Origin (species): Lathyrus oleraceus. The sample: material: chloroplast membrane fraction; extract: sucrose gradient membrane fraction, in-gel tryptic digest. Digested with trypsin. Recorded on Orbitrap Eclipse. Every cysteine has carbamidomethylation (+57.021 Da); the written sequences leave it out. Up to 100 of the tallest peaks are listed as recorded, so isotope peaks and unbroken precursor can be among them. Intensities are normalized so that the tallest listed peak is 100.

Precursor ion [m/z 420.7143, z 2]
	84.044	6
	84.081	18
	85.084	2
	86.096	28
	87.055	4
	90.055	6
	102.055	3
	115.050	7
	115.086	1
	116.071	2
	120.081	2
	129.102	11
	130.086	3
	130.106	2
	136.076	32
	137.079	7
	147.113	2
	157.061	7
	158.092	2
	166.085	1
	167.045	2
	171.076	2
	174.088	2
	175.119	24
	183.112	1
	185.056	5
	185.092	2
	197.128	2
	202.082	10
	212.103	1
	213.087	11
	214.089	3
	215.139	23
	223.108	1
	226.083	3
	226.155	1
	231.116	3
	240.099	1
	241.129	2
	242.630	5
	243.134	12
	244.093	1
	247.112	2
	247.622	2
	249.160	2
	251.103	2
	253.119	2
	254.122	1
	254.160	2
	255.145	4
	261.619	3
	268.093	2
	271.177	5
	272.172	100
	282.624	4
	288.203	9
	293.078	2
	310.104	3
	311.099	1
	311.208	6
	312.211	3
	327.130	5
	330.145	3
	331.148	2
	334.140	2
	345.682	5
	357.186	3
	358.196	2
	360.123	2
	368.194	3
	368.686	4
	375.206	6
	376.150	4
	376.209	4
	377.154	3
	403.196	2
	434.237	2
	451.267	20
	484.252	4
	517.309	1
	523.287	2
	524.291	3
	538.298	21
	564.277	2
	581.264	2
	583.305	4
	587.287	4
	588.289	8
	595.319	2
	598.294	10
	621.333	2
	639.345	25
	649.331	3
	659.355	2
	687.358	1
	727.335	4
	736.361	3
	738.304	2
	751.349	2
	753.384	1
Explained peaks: 175.119: y1 | 288.203: y2 | 451.267: y3 | 538.298: y4 | 639.345: y5 | 753.384: y6 | 202.082: b2 | 158.092: y1-NH3 | 271.177: y2-NH3 | 434.237: y3-NH3 | 621.333: y5-H2O | 736.361: y6-NH3 | 368.194: y6-H2O^2 | 368.686: y6-NH3^2 | 185.056: b2-NH3 | 174.088: a2 | 86.096: Imm-L/I | 87.055: Imm-N | 136.076: Imm-Y | 137.079: Imm-Y isotope
What it could be:
1) SNTSYIR, secure
Chemical formula: C35H57N11O13
Error: +0.4 ppm
Share of listed intensity explained: 35%
Bonds covered: 6 of 6
Order not shown by the fragments: none